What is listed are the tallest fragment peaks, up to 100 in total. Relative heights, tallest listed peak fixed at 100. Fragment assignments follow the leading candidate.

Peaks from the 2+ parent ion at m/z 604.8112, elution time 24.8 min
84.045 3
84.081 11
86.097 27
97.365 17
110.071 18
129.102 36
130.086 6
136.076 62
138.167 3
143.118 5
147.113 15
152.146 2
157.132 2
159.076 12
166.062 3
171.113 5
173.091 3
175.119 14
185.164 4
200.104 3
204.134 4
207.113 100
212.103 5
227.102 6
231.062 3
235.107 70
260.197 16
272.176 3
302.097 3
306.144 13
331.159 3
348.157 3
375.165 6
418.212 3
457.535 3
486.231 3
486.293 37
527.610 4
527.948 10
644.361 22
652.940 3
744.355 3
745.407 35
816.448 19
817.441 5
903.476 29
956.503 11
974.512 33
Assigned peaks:
147.113	y(1)
260.197	y(2)
486.293	y(4)
644.361	y(6)
745.407	y(7)
816.448	y(8)
903.476	y(9)
974.512	y(10)
235.107	b(2)
306.144	b(3)
129.102	y(1)-H2O
130.086	y(1)-NH3
956.503	y(10)-H2O
375.165	b(4)-H2O
207.113	a(2)
159.076	internal AS
173.091	internal AT
227.102	internal PE
331.159	internal ASAT
84.045	imm(E-H2O)
84.081	imm(K-NH3)
86.097	imm(L/I)
136.076	imm(Y)
Top hit: AYASATGTPEIK
P(correct): 0.99
Modifications: none; Chemical formula: C53H85N13O19; Calculated mass: 1207.6085 Da; Mass error: -0.5 ppm; Matched intensity: 81%; Protein: ATP-binding protein (Pden_2566, A1B559); Protein positions: 269-280; Species: Paracoccus denitrificans; Precursor neutral mass: 1207.608 Da

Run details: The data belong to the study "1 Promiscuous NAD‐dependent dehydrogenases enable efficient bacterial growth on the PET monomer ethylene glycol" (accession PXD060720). The sample was prepared from Paracoccus denitrificans SD1. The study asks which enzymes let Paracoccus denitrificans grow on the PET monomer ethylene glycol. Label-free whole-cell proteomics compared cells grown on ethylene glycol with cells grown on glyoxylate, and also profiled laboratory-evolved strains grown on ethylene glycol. Sample conditions: material: cells. The proteins were cleaved with trypsin. The spectra come from Orbitrap Exploris 480, and fragmentation was by HCD.